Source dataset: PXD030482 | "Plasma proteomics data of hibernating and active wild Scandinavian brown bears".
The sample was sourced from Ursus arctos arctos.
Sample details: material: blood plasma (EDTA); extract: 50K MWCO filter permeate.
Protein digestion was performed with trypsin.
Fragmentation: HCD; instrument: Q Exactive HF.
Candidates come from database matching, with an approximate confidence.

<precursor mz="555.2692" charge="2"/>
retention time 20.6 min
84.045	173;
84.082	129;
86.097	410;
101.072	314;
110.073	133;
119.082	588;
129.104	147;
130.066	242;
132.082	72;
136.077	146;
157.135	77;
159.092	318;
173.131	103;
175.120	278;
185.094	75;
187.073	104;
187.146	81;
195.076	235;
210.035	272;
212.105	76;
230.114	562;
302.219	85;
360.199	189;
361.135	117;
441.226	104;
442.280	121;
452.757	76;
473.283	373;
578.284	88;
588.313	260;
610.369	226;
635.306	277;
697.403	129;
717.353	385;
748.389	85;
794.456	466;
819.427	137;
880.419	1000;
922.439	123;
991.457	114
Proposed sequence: TQYEDIANR (confident, 99%)
Monoisotopic mass: 1108.5149 Da
Precursor error: +8.1 ppm
Matched intensity: 48%
From protein: Keratin, type II cytoskeletal 8 (KRT8, A0A8M1GRY1)
Location: 273-281
Neutral mass: 1108.524 Da
Identified fragments: 880.42: y(7), 230.11: b(2), 86.10: immonium L/I, 717.35: y(6), 473.28: y(4), 101.07: immonium Q, 175.12: y(1), 588.31: y(5), 360.20: y(3), 84.05: immonium E-H2O, 136.08: immonium Y, 991.46: y(8)-NH3, 212.11: b(2)-H2O